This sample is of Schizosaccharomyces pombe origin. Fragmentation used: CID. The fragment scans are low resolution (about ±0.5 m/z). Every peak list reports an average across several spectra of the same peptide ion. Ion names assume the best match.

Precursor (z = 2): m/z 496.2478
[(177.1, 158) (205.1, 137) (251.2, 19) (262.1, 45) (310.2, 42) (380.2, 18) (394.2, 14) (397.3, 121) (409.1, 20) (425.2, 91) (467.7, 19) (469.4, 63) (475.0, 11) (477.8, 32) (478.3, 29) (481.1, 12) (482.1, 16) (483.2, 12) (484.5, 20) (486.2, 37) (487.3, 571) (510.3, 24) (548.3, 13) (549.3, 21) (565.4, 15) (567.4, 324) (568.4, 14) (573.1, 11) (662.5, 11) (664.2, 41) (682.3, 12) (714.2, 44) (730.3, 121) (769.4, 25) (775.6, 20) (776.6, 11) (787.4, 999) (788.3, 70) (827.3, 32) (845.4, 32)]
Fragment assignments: 310.2 = y2, 510.3 = y4, 567.4 = y5, 730.3 = y6, 787.4 = y7, 205.1 = b2, 262.1 = b3, 425.2 = b4, 682.3 = b7, 845.4 = b8, 549.3 = y5-H2O, 769.4 = y7-H2O, 664.2 = b7-H2O, 827.3 = b8-H2O, 177.1 = a2, 487.3 = p-H2O 2+, 568.4 = y5 13C, 788.3 = y7 13C
Match: GFGYGTVYK
Reliability: 0.99
Other contenders: none in contention
Modifications: none
Molecular formula: C48H66N10O13
Theoretical neutral mass: 990.4811 Da
Backbone bonds with an ion: 6 of 8
Taxon: Schizosaccharomyces pombe
Order taken from the database: G1-F2, T6-V7